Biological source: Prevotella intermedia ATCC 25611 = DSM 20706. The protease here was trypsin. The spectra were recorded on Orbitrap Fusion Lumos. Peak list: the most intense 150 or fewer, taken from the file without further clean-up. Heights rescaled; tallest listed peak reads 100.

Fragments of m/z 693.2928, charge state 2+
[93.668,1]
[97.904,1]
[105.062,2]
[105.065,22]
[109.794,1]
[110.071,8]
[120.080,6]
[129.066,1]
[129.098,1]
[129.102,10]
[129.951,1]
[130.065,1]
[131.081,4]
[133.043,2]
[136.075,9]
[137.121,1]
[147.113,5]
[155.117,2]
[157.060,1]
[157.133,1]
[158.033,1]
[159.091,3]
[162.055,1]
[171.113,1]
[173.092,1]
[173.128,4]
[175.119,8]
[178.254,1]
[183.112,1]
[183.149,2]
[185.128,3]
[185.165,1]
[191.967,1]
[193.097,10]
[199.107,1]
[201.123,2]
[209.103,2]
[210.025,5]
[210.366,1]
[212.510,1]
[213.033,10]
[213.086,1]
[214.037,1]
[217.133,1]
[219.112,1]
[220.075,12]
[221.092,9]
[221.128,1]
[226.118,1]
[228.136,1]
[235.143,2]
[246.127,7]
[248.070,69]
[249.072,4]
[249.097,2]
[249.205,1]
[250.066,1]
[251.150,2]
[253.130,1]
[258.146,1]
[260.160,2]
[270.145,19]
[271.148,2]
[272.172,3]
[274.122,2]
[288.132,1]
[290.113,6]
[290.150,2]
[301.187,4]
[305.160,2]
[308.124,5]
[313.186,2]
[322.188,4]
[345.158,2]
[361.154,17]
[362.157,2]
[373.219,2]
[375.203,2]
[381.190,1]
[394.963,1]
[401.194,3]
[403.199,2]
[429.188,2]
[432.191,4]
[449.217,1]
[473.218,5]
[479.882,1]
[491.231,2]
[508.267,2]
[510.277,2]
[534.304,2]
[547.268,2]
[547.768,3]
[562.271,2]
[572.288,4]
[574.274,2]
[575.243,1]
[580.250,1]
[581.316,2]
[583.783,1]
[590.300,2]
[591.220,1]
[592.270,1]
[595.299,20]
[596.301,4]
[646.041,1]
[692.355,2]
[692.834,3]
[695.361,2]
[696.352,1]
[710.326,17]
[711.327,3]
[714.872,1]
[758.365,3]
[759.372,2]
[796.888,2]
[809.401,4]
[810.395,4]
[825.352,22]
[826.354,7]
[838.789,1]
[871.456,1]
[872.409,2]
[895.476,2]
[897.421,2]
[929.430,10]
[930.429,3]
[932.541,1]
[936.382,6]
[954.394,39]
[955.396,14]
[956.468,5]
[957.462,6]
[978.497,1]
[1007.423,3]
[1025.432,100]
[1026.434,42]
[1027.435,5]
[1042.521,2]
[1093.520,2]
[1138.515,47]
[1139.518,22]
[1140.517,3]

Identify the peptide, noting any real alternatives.
1. SC(cam)IAEDDSWFR [0.99]

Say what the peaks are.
[(1025.432, "y_8"), (248.070, "b_2"), (1138.515, "y_9"), (1026.434, "y_8 isotope"), (954.394, "y_7"), (825.352, "y_6"), (1139.518, "y_9 isotope"), (595.299, "y_4"), (710.326, "y_5"), (361.154, "b_3"), (955.396, "y_7 isotope"), (220.075, "a_2"), (175.119, "y_1"), (826.354, "y_6 isotope"), (246.127, "C(cam)I-CO internal"), (120.080, "imm F"), (936.382, "y_7-H2O"), (1027.435, "y_8 2nd isotope"), (596.301, "y_4 isotope"), (322.188, "y_2"), (432.191, "b_4"), (249.072, "b_2 isotope"), (1007.423, "y_8-H2O"), (159.091, "imm W"), (711.327, "y_5 isotope"), (1140.517, "y_9 2nd isotope"), (185.128, "IA internal"), (274.122, "C(cam)I internal"), (508.267, "y_3"), (133.043, "imm C(cam)"), (305.160, "y_2-NH3"), (345.158, "C(cam)IA internal"), (362.157, "b_3 isotope"), (157.133, "IA-CO internal")]

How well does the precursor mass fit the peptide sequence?
Taking 693.2932 as the calculated m/z, the error equals -0.5 ppm.